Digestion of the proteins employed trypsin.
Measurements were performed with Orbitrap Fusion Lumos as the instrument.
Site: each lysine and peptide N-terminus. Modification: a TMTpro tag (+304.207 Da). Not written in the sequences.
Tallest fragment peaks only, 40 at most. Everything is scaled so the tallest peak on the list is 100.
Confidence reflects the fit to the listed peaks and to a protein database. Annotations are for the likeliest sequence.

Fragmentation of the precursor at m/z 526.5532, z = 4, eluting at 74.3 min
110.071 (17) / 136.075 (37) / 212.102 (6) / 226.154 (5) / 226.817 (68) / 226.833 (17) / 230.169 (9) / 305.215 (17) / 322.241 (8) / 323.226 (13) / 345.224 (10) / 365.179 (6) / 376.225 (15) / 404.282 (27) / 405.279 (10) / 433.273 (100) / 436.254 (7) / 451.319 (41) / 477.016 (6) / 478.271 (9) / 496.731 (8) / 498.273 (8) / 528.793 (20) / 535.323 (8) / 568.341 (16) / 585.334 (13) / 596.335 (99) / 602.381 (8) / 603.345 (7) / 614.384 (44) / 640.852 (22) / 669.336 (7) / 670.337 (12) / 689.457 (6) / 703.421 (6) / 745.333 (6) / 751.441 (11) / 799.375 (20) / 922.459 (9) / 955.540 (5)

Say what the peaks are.
451.319 = y1 +K, 614.384 = y2 +Y, 751.441 = y3 +H, 376.225 = y3 2+, 955.540 = y5 +GF, 478.271 = y5 2+, 528.793 = y6 2+ +T, 585.334 = y7 2+ +L, 433.273 = b1 +Q, 596.335 = b2 +Y, 640.852 = y8-NH3 2+, 405.279 = a1, 568.341 = a2, 110.071 = Imm-H, 136.075 = Imm-Y, 305.215 = intact tag

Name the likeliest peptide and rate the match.
QYPLQLTGFHYK (near certain, 99%)

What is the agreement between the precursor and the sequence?
Theoretical m/z 526.5525; mass error +1.3 ppm.

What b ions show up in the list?
b1 and b2.

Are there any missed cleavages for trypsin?
Count: 0.

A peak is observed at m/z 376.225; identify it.
m/z 376.225 = y3 2+; the last 3 residues (HYK), charge 2+.